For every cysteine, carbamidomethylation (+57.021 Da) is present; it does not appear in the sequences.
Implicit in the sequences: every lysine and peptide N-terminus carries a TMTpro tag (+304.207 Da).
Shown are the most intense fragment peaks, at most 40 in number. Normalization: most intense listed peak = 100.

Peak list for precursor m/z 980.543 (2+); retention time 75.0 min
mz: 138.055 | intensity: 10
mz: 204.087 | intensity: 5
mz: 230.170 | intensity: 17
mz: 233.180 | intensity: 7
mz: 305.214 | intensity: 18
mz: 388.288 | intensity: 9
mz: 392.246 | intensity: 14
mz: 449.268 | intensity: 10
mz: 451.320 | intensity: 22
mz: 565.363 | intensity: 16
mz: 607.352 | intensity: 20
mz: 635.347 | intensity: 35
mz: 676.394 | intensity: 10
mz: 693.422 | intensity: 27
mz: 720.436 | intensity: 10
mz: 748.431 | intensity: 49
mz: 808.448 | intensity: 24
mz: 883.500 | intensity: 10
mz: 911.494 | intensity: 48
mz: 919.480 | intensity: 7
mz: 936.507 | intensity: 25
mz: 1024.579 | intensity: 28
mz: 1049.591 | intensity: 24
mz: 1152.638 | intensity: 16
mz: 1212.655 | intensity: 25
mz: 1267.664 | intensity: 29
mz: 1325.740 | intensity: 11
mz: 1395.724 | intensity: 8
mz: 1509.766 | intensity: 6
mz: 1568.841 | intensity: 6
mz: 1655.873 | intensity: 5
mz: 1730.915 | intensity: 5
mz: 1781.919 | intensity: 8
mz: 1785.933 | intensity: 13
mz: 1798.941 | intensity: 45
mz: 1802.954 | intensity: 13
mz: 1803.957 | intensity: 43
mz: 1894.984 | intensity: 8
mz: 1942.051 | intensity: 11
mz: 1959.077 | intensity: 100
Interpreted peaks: 451.320 y1 +K; 565.363 y2 +N; 693.422 y3 +Q; 808.448 y4 +D; 936.507 y5 +Q; 1049.591 y6 +L; 1212.655 y7 +Y; 1325.740 y8 +L; 1568.841 y10 +GW; 392.246 b1 +S; 449.268 b2 +G; 635.347 b3 +W; 748.431 b4 +L; 911.494 b5 +Y; 1024.579 b6 +L; 1152.638 b7 +Q; 1267.664 b8 +D; 1395.724 b9 +Q; 1509.766 b10 +N; 676.394 y3-NH3; 919.480 y5-NH3; 607.352 a3; 720.436 a4; 883.500 a5; 305.214 cleaved tag
Candidates:
* SGWLYLQDQNK (99%)
PTMs: only the fixed ones
Elemental formula: C77[13C]14H140N18[15N]4O25
Monoisotopic mass: 1959.0711 Da
Share of listed intensity explained: 62%
Bond coverage: 10 of 10
Neutral mass: 1959.071 Da
Order not fixed by the main ion series: none

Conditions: The sample was obtained from Rattus norvegicus. Digestion of the proteins employed trypsin. Instrument: Q Exactive HF.